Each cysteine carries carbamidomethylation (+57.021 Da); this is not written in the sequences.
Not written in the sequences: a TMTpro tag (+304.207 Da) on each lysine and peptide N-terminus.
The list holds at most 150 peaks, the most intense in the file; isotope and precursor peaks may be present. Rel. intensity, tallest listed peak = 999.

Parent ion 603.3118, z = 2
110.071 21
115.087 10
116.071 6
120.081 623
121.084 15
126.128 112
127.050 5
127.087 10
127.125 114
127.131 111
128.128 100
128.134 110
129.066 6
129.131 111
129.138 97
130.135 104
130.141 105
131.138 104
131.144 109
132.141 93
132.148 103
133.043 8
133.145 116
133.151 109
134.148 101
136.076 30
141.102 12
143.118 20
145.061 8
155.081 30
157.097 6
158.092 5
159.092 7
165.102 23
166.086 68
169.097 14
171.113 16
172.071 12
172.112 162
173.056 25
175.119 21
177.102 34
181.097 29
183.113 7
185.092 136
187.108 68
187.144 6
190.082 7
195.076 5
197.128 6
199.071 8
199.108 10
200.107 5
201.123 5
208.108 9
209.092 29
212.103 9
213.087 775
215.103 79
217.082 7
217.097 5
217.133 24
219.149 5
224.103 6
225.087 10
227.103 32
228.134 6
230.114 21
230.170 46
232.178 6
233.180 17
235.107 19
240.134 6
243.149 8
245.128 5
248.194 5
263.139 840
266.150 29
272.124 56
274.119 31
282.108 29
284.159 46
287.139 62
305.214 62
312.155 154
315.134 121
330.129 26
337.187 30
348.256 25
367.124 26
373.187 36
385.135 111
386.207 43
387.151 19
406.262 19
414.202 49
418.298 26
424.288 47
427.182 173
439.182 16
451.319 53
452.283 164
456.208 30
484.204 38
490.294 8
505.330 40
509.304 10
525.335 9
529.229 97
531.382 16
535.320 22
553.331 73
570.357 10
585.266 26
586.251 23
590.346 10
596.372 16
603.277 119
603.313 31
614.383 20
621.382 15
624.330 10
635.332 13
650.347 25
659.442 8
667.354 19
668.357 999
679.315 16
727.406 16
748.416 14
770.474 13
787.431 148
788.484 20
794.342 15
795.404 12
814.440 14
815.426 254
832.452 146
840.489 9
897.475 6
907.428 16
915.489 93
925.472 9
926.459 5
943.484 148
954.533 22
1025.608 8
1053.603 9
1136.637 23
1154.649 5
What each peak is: {"166.086": "y1 +F", "263.139": "y2 +P", "452.283": "b1 +F", "553.331": "b2 +T", "668.357": "b3 +D", "815.426": "b4 +F", "943.484": "b5 +Q", "245.128": "y2-H2O", "373.187": "y3-H2O", "535.320": "b2-H2O", "650.347": "b3-H2O", "925.472": "b5-H2O", "926.459": "b5-NH3", "424.288": "a1", "525.335": "a2", "787.431": "a4", "915.489": "a5", "603.313": "precursor^2+", "199.071": "int TD-H2O", "217.082": "int TD", "120.081": "Imm-F", "305.214": "intact tag", "126.128": "reporter ion", "127.125": "reporter ion", "127.131": "reporter ion", "128.128": "reporter ion", "128.134": "reporter ion", "129.131": "reporter ion", "129.138": "reporter ion", "130.135": "reporter ion", "130.141": "reporter ion", "131.138": "reporter ion", "131.144": "reporter ion", "132.141": "reporter ion", "132.148": "reporter ion", "133.145": "reporter ion", "133.151": "reporter ion", "134.148": "reporter ion", "121.084": "Imm-F 13C"}
Proposed sequence: FTDFQPF - 98%
Mods: only the fixed ones
Molecular formula: C53[13C]7H81N9[15N]2O15
Calculated monoisotopic mass: 1204.6089 Da
Mass error: +0.1 ppm
Backbone bonds with an ion: 6 of 6
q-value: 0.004
Protein: Protein phosphatase 6, regulatory subunit 2 (Ppp6r2, A0A0G2JV49)
Position in protein: 755-761
Organism: Rattus norvegicus
Precursor neutral mass: 1204.609 Da
Cleavage: one end was not made by the enzyme

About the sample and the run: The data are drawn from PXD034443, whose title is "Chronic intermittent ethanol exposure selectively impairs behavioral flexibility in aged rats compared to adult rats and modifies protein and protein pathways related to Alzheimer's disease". In terms of species, the sample is from Rattus norvegicus. Protease used: trypsin. For these measurements the instrument was Q Exactive HF.